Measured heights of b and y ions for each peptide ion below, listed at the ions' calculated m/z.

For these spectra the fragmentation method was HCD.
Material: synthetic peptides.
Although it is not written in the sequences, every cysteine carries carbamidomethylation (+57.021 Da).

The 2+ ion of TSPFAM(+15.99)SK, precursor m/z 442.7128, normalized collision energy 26
147.1128	4	y1
189.0870	15	b2
348.6729	100	y6++
381.1802	1	y3
392.1889	4	y7++
433.2082	1	b4
452.2173	6	y4
599.2858	9	y5
696.3385	29	y6
783.3705	1	y7

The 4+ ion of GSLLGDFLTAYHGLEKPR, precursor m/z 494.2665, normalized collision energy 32
145.0608	8	b2
175.1190	2	y1
258.1448	11	b3
272.1717	8	y2
350.2110	1	y6++
371.2289	3	b4
391.2121	5	y10+++
400.2667	10	y3
418.7405	33	y7++
428.9068	1	y11+++
477.9296	1	y12+++
500.2722	21	y8++
529.3093	7	y4
535.7907	30	y9++
543.2773	1	b6
586.3146	100	y10++
642.3933	4	y5
642.8566	37	y11++
690.3457	3	b7
699.4148	41	y6
716.3908	21	y12++
773.9042	11	y13++
802.4150	37	y14++
803.4298	11	b8
836.4737	18	y7
858.9570	3	y15++
999.5370	8	y8
1070.5741	4	y9
1171.6218	4	y10

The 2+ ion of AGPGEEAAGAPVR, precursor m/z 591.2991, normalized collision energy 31
129.0659	10	b2
175.1190	23	y1
226.1186	18	b3
283.1401	13	b4
371.2401	15	y3
412.1827	12	b5
499.2987	28	y5
527.2698	100	y11++
555.7805	16	y12++
570.3358	34	y6
612.2624	6	b7
641.3729	29	y7
683.2995	8	b8
770.4155	61	y8
899.4581	11	y9
908.4108	6	b11
956.4796	18	y10

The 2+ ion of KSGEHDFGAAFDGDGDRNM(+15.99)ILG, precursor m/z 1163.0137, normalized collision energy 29
402.1983	14	b4
539.2573	50	b5
654.2842	100	b6
719.3868	32	y6
801.3526	39	b7
891.4353	70	y8
929.4112	33	b9
938.8959	12	b18++
962.4182	19	y18++
1000.4483	34	b10
1012.4136	15	b19++
1055.4502	20	y20++
1063.4836	86	y10
1068.9556	25	b20++
1098.9662	43	y21++
1125.4977	36	b21++
1147.5167	17	b11
1178.5106	13	y11
1262.5437	60	b12
1325.5791	9	y12
1396.6162	11	y13
1434.5920	20	b14

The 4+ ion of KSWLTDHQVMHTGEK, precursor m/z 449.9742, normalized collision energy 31
147.1128	67	y1
216.1343	8	b2
217.6159	5	y4++
276.1554	9	y2
286.1454	10	y5++
333.1768	38	y3
351.6656	4	y6++
356.1748	17	y9+++
366.1898	4	b6++
394.5171	3	y10+++
401.1998	12	y7++
428.1997	8	y11+++
434.2245	80	y4
434.7192	11	b7++
455.2240	6	b11+++
465.2291	10	y8++
465.8943	5	y12+++
498.7485	33	b8++
515.2977	9	b4
527.9208	6	y13+++
533.7585	47	y9++
548.2827	24	b9++
550.9280	14	b14+++
556.9315	20	y14+++
571.2834	33	y5
591.2720	27	y10++
613.8030	7	b10++
641.7959	66	y11++
682.3324	6	b11++
698.3379	100	y12++
702.3239	22	y6
731.3723	13	b6
791.3776	7	y13++
801.3923	23	y7
868.4312	8	b7
929.4509	13	y8
1066.5099	3	y9